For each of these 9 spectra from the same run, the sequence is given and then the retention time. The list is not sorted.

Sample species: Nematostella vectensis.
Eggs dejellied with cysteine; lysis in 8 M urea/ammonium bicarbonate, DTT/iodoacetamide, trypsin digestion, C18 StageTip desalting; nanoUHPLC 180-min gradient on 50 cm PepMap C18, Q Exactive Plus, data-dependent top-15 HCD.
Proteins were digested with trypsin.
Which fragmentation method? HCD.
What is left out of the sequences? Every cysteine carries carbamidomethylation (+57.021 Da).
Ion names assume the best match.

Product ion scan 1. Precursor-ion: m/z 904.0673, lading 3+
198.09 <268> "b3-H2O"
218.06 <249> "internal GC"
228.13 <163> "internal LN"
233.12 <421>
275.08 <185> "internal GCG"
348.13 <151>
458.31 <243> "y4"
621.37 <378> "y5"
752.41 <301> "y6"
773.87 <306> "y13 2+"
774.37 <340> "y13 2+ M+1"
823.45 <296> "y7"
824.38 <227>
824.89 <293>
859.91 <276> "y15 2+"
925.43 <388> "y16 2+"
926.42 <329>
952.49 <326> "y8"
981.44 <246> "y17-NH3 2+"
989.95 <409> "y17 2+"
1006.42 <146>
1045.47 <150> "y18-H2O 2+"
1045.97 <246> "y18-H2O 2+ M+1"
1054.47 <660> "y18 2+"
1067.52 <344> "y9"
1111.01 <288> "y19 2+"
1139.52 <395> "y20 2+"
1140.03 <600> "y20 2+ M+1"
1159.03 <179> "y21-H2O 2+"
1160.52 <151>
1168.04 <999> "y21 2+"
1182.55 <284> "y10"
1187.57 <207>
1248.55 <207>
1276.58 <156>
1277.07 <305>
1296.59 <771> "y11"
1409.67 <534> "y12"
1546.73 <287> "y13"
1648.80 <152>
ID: ASGCGGLEEMATHLNDDEAMYALVR
Certainty: 99%
Recorded at 113.8 min

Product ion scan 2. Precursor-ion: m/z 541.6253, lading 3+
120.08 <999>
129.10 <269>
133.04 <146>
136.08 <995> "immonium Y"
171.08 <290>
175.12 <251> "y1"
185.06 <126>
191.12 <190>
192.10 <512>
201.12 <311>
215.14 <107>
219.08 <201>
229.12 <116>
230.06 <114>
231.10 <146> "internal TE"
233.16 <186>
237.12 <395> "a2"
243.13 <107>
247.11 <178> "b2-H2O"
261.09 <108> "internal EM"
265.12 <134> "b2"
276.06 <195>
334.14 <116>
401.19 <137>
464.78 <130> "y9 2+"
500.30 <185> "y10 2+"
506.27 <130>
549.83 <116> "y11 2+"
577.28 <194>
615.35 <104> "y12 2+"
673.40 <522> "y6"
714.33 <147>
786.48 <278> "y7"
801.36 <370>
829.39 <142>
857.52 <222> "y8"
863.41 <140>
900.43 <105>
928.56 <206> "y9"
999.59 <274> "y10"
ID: YTEMVAAAIGALKER
Certainty: 99%
Recorded at 95.3 min

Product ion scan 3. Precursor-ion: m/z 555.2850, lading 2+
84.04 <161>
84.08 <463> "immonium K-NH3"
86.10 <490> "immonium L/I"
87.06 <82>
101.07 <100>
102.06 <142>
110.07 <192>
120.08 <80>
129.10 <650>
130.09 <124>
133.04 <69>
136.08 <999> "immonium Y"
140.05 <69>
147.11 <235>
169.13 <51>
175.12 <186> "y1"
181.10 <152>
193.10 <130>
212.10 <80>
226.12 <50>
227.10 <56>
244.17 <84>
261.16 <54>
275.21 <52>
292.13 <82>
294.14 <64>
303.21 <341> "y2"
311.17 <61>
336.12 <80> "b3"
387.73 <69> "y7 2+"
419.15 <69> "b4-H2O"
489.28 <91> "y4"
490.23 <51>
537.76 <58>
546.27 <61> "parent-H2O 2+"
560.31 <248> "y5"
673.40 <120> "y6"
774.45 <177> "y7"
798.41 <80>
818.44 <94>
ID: DGYTLAADKR
Certainty: 99%
Recorded at 49.3 min

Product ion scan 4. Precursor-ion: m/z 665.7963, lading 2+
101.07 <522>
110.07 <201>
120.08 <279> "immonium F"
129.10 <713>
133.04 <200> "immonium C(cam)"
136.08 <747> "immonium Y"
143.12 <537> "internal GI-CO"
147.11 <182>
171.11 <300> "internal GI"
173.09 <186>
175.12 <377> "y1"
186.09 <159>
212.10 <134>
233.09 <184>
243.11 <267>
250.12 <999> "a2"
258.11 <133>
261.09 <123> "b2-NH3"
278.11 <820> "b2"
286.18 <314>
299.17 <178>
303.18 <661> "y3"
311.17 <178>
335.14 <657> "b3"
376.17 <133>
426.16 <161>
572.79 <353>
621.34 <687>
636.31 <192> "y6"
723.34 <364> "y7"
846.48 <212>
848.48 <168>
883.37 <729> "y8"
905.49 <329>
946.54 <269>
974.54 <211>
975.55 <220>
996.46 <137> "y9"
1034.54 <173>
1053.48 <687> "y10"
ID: NYGICSAFDGAR
Certainty: 99%
Recorded at 76.2 min

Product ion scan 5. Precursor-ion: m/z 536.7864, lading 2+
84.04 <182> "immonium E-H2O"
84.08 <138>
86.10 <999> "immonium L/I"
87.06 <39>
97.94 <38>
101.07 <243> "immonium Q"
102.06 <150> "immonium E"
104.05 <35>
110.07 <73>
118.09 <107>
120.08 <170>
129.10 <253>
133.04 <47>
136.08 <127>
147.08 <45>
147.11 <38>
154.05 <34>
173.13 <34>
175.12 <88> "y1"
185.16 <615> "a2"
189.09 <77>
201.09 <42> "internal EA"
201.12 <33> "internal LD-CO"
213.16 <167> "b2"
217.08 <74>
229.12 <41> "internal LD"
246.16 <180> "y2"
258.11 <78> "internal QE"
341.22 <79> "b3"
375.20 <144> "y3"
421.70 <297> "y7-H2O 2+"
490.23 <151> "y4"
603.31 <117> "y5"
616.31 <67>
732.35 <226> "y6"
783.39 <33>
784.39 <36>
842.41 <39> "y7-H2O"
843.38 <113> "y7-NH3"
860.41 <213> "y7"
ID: LVQELDEAR
Certainty: 99%
Recorded at 54.2 min

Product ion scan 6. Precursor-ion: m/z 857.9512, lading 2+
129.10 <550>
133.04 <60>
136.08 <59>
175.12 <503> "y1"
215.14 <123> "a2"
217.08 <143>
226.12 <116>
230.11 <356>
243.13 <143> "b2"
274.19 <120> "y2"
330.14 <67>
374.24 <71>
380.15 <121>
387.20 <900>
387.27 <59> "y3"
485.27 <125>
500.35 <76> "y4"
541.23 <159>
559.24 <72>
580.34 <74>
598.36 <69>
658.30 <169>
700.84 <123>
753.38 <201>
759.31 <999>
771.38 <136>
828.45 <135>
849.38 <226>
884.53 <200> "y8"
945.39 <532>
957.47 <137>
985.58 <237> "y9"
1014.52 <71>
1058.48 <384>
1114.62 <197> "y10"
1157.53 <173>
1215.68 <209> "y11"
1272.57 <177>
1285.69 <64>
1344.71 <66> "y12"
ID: IEQETETGNNVLLVR
Certainty: 99%
Recorded at 73.1 min

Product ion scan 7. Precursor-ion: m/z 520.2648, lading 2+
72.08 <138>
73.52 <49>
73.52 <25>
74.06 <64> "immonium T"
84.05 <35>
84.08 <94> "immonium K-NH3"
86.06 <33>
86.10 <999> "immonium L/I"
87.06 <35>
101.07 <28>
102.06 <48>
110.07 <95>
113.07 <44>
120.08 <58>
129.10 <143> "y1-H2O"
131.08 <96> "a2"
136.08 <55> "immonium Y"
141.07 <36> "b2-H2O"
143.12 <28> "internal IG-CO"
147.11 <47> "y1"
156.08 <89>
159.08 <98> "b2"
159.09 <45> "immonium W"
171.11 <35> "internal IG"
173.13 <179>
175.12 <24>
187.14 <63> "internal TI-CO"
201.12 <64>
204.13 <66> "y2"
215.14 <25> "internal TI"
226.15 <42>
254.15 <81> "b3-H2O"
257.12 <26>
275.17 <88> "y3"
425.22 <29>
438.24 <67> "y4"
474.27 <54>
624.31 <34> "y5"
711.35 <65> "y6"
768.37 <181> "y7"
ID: GTIGSWYAGK
Certainty: 99%
Recorded at 66.5 min

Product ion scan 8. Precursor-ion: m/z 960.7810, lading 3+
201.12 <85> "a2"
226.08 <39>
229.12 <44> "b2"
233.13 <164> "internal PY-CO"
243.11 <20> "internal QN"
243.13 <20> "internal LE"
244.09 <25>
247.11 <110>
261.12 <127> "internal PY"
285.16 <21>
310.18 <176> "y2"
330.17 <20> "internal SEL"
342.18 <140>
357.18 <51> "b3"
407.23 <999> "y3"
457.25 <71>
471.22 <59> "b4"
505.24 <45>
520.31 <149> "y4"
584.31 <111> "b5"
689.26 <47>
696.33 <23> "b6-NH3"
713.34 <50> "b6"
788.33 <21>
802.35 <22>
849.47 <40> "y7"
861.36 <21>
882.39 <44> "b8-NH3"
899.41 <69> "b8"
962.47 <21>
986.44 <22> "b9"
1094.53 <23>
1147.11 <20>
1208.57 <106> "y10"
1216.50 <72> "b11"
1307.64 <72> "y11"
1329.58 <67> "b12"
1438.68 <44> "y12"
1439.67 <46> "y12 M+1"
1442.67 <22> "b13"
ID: DLQNLEDASDDLLMVDDESELIPYK
Certainty: 99%
Recorded at 146.5 min

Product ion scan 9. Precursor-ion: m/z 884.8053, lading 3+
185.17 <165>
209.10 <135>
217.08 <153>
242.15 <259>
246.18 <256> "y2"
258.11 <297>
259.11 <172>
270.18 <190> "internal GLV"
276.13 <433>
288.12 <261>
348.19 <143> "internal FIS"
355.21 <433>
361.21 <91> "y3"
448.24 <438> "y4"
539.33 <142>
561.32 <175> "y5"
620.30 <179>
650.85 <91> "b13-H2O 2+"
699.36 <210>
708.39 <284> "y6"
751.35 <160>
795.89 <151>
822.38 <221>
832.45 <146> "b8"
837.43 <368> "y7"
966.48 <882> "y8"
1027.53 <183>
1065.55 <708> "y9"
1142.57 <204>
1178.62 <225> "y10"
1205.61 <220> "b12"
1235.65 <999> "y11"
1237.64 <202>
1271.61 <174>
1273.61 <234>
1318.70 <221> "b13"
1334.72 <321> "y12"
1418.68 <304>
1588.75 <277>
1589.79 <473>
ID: AKFTSPSLTQSGLVGLVEEFISDVK
Certainty: 99%
Recorded at 161.3 min